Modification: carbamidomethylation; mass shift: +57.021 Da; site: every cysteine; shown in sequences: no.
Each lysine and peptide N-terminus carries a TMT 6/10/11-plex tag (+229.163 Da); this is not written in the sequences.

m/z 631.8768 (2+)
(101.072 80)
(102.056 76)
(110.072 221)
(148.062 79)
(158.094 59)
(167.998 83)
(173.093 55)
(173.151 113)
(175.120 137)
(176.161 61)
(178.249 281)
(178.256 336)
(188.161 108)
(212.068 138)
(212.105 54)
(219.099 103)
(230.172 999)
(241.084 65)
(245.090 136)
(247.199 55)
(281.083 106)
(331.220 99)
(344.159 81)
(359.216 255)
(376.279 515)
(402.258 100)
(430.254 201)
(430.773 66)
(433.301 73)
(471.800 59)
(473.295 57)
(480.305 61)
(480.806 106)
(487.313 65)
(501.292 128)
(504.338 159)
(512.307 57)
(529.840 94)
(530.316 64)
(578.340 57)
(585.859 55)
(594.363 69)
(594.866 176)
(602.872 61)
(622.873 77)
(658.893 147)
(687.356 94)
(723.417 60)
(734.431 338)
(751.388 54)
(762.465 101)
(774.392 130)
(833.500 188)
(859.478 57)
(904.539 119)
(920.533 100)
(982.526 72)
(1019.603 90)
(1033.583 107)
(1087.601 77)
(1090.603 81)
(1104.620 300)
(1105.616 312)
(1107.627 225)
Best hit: EAAEGSLK (prob. 99%)
PTMs: only the fixed ones; Chemical formula: C49[13C]8H97N11[15N]2O18; Calculated mass: 1261.7284 Da; Matched intensity: 36%; Bonds covered: 6 of 7; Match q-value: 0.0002; Taxon: Desulfitobacterium hafniense
Identified fragments: 102.056 (imm(E)) | 230.172 (whole tag) | 331.220 (a1) | 359.216 (b1) | 376.279 (y1) | 402.258 (a2) | 430.254 (b2) | 473.295 (a3) | 501.292 (b3) | 622.873 (parent-H2O²⁺) | 687.356 (b5) | 762.465 (y5) | 774.392 (b6) | 833.500 (y6) | 904.539 (y7)

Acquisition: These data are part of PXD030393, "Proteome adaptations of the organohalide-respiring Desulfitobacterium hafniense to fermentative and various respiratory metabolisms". The biological material was derived from Desulfitobacterium hafniense DCB-2. Sample conditions: strain: DCB-2; material: cells; extract: OFF-Gel peptide fraction; fraction: 01. Cleavage enzyme: trypsin. Peptides were fragmented with HCD and the spectra were recorded on Orbitrap Fusion Lumos.